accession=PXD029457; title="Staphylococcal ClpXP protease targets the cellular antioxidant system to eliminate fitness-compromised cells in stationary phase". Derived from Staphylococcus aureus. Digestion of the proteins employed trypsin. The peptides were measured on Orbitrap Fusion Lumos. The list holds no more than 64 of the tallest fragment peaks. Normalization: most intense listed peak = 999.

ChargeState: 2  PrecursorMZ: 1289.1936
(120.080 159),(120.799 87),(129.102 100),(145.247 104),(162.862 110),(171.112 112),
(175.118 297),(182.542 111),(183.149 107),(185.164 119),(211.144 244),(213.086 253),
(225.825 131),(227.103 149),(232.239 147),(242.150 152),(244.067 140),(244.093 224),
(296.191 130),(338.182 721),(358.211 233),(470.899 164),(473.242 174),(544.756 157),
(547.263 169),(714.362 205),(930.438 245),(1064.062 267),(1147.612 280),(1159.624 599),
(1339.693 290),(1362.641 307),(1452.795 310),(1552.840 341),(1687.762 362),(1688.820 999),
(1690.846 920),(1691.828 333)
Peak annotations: [(175.118, "y1"), (338.182, "y2"), (1339.693, "y12"), (1452.795, "y13")]
ID: KQLVDEIAEVLSNSVSTVIVDYR
Reliability: 60%